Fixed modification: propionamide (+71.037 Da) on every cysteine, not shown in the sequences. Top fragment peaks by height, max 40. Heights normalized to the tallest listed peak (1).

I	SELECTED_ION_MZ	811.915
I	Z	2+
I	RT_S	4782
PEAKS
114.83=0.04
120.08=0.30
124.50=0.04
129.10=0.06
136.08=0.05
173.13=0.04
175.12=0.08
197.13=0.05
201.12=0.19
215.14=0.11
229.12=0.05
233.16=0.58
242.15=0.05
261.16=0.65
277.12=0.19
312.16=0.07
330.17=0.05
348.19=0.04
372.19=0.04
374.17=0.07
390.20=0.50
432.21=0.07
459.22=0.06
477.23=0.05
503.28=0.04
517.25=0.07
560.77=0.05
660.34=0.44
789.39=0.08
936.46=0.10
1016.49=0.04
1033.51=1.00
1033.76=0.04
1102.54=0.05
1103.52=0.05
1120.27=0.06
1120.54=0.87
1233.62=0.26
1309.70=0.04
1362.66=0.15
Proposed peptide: LFEISPFEPWTTR
Probability: 99%
Chemical formula: C78H111N17O21; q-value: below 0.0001; Protein: NADH dehydrogenase [ubiquinone] 1 alpha subcomplex subunit 9, mitochondrial (NDUFA9, P34943); Species: Bos taurus; Precursor neutral mass: 1621.815 Da; Residues whose order the peaks leave open: L1-F2, P9-T12
Interpreted peaks:
m/z 1033.51: y(8)
m/z 1120.54: y(9)
m/z 261.16: b(2)
m/z 233.16: a(2)
m/z 390.20: b(3)
m/z 660.34: y(5)
m/z 120.08: imm F
m/z 1233.62: y(10)
m/z 201.12: int IS
m/z 277.12: int FE
m/z 1362.66: y(11)
m/z 936.46: y(7)
m/z 175.12: y(1)
m/z 789.39: y(6)
m/z 374.17: int PFE
m/z 1102.54: y(9)-H2O
m/z 1103.52: y(9)-NH3
m/z 560.77: y(9)++
m/z 477.23: int FEIS
m/z 173.13: int IS-CO
m/z 503.28: b(4)
m/z 372.19: b(3)-H2O

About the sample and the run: Species of origin: Bos taurus. Sample details: strain: German Holstein; material: kidney cortex and medulla; medium: total mixed ration, 15% crude protein. The digest was prepared with trypsin. The instrument was Q Exactive HF.